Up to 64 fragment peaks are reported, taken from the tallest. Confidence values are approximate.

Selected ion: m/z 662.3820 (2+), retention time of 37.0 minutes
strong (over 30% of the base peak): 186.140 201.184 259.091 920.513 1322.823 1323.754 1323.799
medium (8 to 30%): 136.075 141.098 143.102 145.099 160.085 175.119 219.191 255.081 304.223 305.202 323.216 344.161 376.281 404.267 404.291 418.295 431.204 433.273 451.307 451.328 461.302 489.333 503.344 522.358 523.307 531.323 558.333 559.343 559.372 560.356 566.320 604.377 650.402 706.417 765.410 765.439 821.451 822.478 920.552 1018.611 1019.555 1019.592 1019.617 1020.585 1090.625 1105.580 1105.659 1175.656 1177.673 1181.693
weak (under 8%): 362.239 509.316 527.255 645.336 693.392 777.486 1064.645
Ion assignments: 175.119 is y1 +R | 559.343 is y5 | 821.451 is y7 +FD | 920.513 is y8 +V | 404.291 is b1 +[iTRAQ8plex]-V | 503.344 is b2 +V | 650.402 is b3 +F | 765.439 is b4 +D | 376.281 is a1 | 1323.799 is precursor
Best match: [iTRAQ8plex]-VVFDLSLAR 90%
Formula: C54[13C]7H102N15[15N]O16; Error: -28.0 ppm; Share of listed intensity explained: 24%; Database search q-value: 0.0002; Stretches of unproven order: L5-A8

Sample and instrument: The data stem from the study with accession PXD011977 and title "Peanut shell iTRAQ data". This one is from Arachis hypogaea. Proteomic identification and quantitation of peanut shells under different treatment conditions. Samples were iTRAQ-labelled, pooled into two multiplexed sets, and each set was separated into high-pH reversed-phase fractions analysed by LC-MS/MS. Protease for the digest: trypsin. The data come from TripleTOF 5600.